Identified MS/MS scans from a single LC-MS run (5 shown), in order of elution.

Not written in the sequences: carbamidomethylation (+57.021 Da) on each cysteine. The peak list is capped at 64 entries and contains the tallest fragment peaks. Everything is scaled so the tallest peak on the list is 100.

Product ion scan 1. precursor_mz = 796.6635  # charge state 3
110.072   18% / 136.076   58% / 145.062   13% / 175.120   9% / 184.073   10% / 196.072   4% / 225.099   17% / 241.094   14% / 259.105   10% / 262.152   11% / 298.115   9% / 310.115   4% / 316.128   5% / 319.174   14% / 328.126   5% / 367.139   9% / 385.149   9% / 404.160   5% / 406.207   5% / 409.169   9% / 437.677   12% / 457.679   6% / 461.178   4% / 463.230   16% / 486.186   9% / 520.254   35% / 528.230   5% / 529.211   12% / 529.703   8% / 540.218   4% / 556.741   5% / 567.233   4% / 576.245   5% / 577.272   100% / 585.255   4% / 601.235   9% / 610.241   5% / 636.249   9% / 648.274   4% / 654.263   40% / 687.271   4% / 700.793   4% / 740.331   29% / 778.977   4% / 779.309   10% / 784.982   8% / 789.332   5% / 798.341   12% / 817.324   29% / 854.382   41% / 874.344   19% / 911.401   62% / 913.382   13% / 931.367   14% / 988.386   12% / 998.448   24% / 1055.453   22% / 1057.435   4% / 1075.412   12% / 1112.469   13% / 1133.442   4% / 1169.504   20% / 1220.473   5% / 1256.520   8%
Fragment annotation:
mz,ion
175.120,y1 +R
262.152,y2 +S
319.174,y3 +G
406.207,y4 +S
463.230,y5 +G
520.254,y6 +G
577.272,y7 +G
740.331,y8 +Y
854.382,y10 +GG
911.401,y11 +G
998.448,y12 +S
1055.453,y13 +G
528.230,y13++
1112.469,y14 +G
556.741,y14++
1169.504,y15 +G
585.255,y15++
1256.520,y16 +S
700.793,y18++ +SG
225.099,b2 +HS
540.218,b7
654.263,b8 +N
817.324,b9 +Y
409.169,b9++
874.344,b10 +G
437.677,b10++
931.367,b11 +G
988.386,b12 +G
1075.412,b13 +S
610.241,b15++ +GS
576.245,y15-H2O++
648.274,y17-H2O++
636.249,b8-H2O
457.679,b11-NH3++
486.186,b12-NH3++
529.211,b13-H2O++
529.703,b13-NH3++
601.235,b15-H2O++
687.271,b18-NH3++
789.332,a9
145.062,int SG
259.105,int GGSG
316.128,int SGGN
110.072,immonium H
136.076,immonium Y
Proposed peptide: HSGGSGGNYGGGSGSGGGSGGGYGGGSGSR [0.99]
Mods: none
Matched intensity: 85%

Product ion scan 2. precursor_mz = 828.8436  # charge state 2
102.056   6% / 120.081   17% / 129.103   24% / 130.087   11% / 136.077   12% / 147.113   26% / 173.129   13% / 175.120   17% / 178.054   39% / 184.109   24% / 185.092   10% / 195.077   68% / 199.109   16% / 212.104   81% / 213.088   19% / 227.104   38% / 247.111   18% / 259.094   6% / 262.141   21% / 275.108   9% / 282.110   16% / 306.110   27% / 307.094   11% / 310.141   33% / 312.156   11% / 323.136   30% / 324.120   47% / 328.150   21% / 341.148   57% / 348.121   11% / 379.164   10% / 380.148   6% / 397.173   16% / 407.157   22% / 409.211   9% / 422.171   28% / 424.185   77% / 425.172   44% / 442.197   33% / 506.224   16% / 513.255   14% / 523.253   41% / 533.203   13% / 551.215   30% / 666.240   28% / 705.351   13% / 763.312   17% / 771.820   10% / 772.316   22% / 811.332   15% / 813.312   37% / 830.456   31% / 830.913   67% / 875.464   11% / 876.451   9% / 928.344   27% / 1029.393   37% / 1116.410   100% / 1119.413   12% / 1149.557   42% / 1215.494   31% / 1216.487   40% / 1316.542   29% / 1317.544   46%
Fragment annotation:
mz,ion
147.113,y1 +K
262.141,y2 +D
422.171,y3 +C
551.215,y4 +E
666.240,y5 +D
813.312,y6 +F
928.344,y7 +D
1029.393,y8 +T
1116.410,y9 +S
1215.494,y10 +V
1316.542,y11 +T
771.820,y13++ +PE
212.104,b2 +NP
341.148,b3 +E
442.197,b4 +T
129.103,y1-H2O
130.087,y1-NH3
533.203,y4-H2O
763.312,y13-NH3++
195.077,b2-NH3
323.136,b3-H2O
324.120,b3-NH3
424.185,b4-H2O
425.172,b4-NH3
523.253,b5-H2O
184.109,a2
199.109,int PE-CO
227.104,int PE
310.141,int PET-H2O
328.150,int PET
102.056,immonium E
120.081,immonium F
1216.487,y10 isotope
1317.544,y11 isotope
Proposed peptide: NPETVSTDFDECDK [0.99]
Mods: only the fixed ones
Matched intensity: 69%

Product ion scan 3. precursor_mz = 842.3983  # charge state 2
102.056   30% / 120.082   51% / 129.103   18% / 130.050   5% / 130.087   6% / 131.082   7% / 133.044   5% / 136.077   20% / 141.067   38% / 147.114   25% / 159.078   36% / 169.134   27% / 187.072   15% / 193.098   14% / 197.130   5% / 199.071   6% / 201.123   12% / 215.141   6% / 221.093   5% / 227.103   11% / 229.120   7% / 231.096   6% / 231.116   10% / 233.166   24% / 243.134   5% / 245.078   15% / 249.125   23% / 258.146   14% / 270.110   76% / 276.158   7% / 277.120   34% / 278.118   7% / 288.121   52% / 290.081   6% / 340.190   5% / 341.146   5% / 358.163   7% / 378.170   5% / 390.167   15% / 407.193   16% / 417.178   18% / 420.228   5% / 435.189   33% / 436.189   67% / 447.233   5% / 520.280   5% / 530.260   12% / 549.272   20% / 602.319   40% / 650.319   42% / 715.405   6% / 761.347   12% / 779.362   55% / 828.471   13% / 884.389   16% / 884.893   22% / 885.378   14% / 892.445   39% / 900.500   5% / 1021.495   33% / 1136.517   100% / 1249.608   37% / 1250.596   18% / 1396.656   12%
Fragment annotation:
mz,ion
147.114,y1 +K
276.158,y2 +Q[+0.9840]
436.189,y3 +C
549.272,y4 +L
650.319,y5 +T
779.362,y6 +E
892.445,y7 +L
1021.495,y8 +E
1136.517,y9 +D
1249.608,y10 +I
1396.656,y11 +F
159.078,b2 +GT
288.121,b3 +E
435.189,b4 +F
129.103,y1-H2O
130.087,y1-NH3
258.146,y2-H2O
761.347,y6-H2O
141.067,b2-H2O
270.110,b3-H2O
417.178,b4-H2O
530.260,b5-H2O
131.082,a2
407.193,a4
197.130,int TL-H2O
201.123,int ID-CO
215.141,int TL
229.120,int ID
243.134,int EL
245.078,int DE
249.125,int EF-CO
277.120,int EF
290.081,int CQ[+0.9840]
358.163,int IDE
378.170,int TEF
102.056,immonium E
120.082,immonium F
133.044,immonium C(cam)
Proposed peptide: GTEFIDELETLCQ[+0.9840]K [0.99]
Mods: deamidation on Q13
Matched intensity: 75%

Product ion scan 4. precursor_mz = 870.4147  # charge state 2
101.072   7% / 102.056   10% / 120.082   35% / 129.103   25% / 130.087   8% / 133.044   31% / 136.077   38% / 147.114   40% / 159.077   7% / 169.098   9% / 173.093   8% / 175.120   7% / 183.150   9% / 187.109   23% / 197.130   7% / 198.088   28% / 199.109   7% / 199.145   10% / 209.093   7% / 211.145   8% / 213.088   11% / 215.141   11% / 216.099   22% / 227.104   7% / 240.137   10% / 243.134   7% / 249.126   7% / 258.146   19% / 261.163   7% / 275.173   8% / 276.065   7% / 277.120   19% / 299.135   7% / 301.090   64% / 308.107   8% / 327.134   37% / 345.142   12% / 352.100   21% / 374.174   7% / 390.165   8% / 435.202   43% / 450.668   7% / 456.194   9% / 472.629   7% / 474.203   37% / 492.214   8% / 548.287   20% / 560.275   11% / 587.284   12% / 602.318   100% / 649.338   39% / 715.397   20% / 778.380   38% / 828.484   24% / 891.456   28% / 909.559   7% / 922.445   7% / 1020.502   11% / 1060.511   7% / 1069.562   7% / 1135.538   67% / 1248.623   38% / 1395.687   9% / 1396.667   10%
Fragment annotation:
mz,ion
147.114,y1 +K
275.173,y2 +Q
435.202,y3 +C
548.287,y4 +L
649.338,y5 +T
778.380,y6 +E
891.456,y7 +L
1020.502,y8 +E
1135.538,y9 +D
1248.623,y10 +I
1395.687,y11 +F
216.099,b3 +GGT
345.142,b4 +E
492.214,b5 +F
129.103,y1-H2O
130.087,y1-NH3
258.146,y2-NH3
198.088,b3-H2O
327.134,b4-H2O
474.203,b5-H2O
587.284,b6-H2O
159.077,int GT
197.130,int TL-H2O
215.141,int TL
243.134,int EL
249.126,int EF-CO
261.163,int FI
277.120,int EF
101.072,immonium Q
102.056,immonium E
120.082,immonium F
133.044,immonium C(cam)
Proposed peptide: GGTEFIDELETLCQK [0.99]
Mods: only the fixed ones
Matched intensity: 59%

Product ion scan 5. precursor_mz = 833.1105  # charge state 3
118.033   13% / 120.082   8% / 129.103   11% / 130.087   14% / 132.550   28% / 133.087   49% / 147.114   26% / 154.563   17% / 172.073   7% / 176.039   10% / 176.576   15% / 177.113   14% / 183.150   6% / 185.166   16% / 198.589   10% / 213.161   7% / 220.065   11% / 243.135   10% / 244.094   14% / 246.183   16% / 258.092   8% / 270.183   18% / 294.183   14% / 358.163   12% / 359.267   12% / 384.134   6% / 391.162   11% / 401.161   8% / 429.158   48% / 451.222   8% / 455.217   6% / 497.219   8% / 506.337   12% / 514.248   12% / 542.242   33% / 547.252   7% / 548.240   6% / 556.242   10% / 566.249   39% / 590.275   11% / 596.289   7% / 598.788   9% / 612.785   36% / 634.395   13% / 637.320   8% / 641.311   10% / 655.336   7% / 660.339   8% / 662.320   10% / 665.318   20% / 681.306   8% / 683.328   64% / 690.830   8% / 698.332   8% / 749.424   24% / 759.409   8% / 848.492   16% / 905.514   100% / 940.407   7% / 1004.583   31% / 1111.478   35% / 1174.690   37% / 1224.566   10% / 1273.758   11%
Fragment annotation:
mz,ion
147.114,y1 +K
246.183,y2 +V
359.267,y3 +L
506.337,y4 +F
634.395,y5 +Q
749.424,y6 +D
848.492,y7 +V
905.514,y8 +G
1004.583,y9 +V
1174.690,y11 +GL
1273.758,y12 +V
683.328,b6
940.407,b8 +PC
1111.478,b10 +GN
1224.566,b11 +I
129.103,y1-H2O
130.087,y1-NH3
451.222,b4-H2O
566.249,b5-H2O
665.318,b6-H2O
655.336,a6
172.073,int GN
185.166,int IV-CO
213.161,int IV
243.135,int IE
244.094,int DQ
258.092,int PC
270.183,int IVG
358.163,int IED
391.162,int DQF
429.158,int PCGN
455.217,int PIED
542.242,int PCGNI
641.311,int PCGNIV
120.082,immonium F
Proposed peptide: EPIEDVPCGNIVGLVGVDQFLVK [0.99]
Mods: only the fixed ones
Matched intensity: 66%

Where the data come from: Taxon: Homo sapiens. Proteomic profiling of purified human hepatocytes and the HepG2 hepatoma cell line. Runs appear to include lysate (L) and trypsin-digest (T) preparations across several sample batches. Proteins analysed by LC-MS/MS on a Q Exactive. Sample conditions: method: Q Exactive, LC-MS/MS. Fragmentation used: HCD.